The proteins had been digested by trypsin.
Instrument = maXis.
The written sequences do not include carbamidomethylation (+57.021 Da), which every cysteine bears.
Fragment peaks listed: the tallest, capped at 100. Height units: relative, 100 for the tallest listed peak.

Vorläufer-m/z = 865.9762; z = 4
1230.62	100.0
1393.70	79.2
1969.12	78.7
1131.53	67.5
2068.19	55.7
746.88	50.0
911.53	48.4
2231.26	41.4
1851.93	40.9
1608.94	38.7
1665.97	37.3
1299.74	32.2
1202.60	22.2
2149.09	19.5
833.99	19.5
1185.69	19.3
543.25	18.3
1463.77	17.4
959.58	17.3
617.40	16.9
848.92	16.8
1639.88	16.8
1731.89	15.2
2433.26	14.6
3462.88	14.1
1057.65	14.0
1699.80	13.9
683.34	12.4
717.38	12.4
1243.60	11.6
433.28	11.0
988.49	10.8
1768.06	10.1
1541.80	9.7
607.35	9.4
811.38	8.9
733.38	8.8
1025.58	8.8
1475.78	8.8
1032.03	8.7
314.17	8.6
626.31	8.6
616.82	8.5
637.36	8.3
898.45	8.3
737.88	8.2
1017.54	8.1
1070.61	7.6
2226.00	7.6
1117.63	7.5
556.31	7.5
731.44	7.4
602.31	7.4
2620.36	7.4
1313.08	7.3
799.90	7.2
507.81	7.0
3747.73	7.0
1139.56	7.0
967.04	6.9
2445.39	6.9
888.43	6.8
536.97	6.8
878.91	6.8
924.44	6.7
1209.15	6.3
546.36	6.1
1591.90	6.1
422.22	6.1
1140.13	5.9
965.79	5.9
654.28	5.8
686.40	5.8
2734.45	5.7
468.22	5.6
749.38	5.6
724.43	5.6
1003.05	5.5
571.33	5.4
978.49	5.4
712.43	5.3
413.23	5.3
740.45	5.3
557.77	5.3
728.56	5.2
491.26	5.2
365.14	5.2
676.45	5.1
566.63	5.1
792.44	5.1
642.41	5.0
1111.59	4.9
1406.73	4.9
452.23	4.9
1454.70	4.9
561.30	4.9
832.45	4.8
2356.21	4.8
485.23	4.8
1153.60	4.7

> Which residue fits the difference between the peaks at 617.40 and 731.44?
Observed difference: 114.04. Matching residue: asparagine (N). Residue mass: 114.04.

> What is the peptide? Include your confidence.
KNPREDYLDVYVFGVGPLVNQVNINALASKK
Confidence: strong, 90%

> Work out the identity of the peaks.
| m/z | ion |
|---|---|
| 1230.62 | b(10) |
| 1393.70 | b(11) |
| 1969.12 | y(19) |
| 1131.53 | b(9) |
| 2068.19 | y(20) |
| 746.88 | b(12)++ |
| 911.53 | y(18)++ |
| 2231.26 | y(21) |
| 1608.94 | y(15) |
| 1665.97 | y(16) |
| 1299.74 | y(12) |
| 1202.60 | b(21)++ |
| 1185.69 | y(11) |
| 617.40 | y(6) |
| 848.92 | b(14)++ |
| 1057.65 | y(10) |
| 433.28 | y(4) |
| 1541.80 | b(28)-NH3++ |
| 1025.58 | y(20)-H2O++ |
| 1032.03 | b(18)++ |
| 898.45 | b(15)++ |
| 737.88 | b(12)-H2O++ |
| 731.44 | y(7) |
| 2445.39 | y(23) |
| 546.36 | y(5) |
| 1591.90 | y(15)-NH3 |
| 557.77 | b(9)-NH3++ |
| 1111.59 | y(30)+++ |